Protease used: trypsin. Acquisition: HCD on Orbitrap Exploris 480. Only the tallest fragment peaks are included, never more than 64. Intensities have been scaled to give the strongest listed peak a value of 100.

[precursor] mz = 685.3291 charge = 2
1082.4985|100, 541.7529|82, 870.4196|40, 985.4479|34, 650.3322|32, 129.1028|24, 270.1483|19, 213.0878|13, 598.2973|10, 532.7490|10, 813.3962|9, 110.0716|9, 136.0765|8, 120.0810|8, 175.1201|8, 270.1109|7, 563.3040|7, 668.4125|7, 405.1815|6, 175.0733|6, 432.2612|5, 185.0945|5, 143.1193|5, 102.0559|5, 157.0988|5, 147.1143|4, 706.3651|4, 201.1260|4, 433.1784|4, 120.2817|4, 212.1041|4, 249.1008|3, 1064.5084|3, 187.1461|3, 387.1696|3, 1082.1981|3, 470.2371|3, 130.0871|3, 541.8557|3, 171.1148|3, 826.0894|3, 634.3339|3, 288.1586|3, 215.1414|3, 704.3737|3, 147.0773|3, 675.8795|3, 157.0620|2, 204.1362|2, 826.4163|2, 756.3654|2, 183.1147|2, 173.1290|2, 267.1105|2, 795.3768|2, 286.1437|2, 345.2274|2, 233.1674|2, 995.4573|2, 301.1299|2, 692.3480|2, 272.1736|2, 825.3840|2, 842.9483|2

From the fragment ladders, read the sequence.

For the precursor at m/z 685.3291 in charge state 2+, the neutral mass is 1368.644 Da.

Reading from the C-terminal end, the y series starts at water plus a proton (19.018):
y1 175.1201: +156.1023 = R
y3 345.2274: +170.1073 = maybe A + V, or G + L/I; order not shown
y4 432.2612: +87.0338 = S
y5 563.3040: +131.0428 = M
y6 650.3322: +87.0282 = S
y7 813.3962: +163.0640 = Y
y8 870.4196: +57.0234 = G
y9 985.4479: +115.0283 = D
y10 1082.4985: +97.0506 = P
Whole peptide (MH+) minus the last y ion: 287.15 = maybe M + R; order not shown

We read the b series from the N-terminus, starting from a proton (1.007):
b2 175.0733: +174.0660 = maybe A + C, or S + S; order not shown
b3 288.1586: +113.0853 = L/I

Sequence with mass gaps: [174.0660 Da]LPDGYSMS[170.1073 Da]R. L stands for leucine or isoleucine, which have the same mass.

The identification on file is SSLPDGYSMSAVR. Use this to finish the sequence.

174.0660: SS, 174.064 by calculation
170.1073: AV, 170.106 by calculation
The whole peptide comes to 1368.634 Da, against 1368.644 measured.

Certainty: 99%
Fragment matches: 136.0765 immonium Y | 143.1193 int AV-CO | 147.0773 a2 | 157.0620 b2-H2O | 171.1148 int AV | 173.1290 int SL-CO | 175.0733 b2 | 175.1201 y1 | 183.1147 int SL-H2O | 185.0945 int PD-CO | 201.1260 int SL | 213.0878 int PD | 270.1109 int PDG | 270.1483 b3-H2O | 288.1586 b3 | 345.2274 y3 | 432.2612 y4 | 433.1784 int PDGY | 532.7490 y10-H2O++ | 541.7529 y10++ | 563.3040 y5 | 598.2973 y11++ | 650.3322 y6 | 795.3768 y7-H2O | 813.3962 y7 | 870.4196 y8 | 985.4479 y9 | 1064.5084 y10-H2O | 1082.4985 y10